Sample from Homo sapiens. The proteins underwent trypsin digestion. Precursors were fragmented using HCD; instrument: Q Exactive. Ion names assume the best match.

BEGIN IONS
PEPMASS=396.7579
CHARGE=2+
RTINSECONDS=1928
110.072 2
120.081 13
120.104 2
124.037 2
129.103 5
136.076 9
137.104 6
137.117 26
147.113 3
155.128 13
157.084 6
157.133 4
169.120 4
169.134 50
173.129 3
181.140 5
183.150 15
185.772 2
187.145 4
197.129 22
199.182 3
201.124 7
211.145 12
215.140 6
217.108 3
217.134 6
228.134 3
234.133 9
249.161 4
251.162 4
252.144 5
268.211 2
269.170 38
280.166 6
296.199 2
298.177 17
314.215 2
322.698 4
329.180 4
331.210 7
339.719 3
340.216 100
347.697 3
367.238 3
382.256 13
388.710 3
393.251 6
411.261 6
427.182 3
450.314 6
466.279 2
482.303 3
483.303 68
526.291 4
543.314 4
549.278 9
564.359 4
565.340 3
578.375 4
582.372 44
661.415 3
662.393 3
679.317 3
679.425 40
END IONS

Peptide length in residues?
Length: 7 residues.

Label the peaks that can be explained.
{"y1": 155.128, "y2": 269.170, "y3": 382.256, "y4": 483.303, "y5": 582.372, "y6": 679.425, "y6(2+)": 340.216, "b2": 211.145, "b4": 411.261, "y1-H2O": 137.117, "y2-H2O": 251.162, "y2-NH3": 252.144, "y4-NH3": 466.279, "y5-H2O": 564.359, "y5-NH3": 565.340, "y6-H2O": 661.415, "y6-NH3": 662.393, "y6-H2O(2+)": 331.210, "b4-H2O": 393.251, "a2": 183.150, "PV-CO internal": 169.134, "VT-CO internal": 173.129, "TI-CO internal": 187.145, "PV internal": 197.129, "VT internal": 201.124, "TI internal": 215.140, "IN internal": 228.134, "PVT-H2O internal": 280.166, "PVT internal": 298.177, "TIN internal": 329.180}

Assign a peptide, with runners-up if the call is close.
1. LPVTINK[Label:13C(6)15N(2)] | near certain

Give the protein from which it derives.
AP-2 complex subunit alpha-1 (AP2A1, O95782), residues 857 to 863.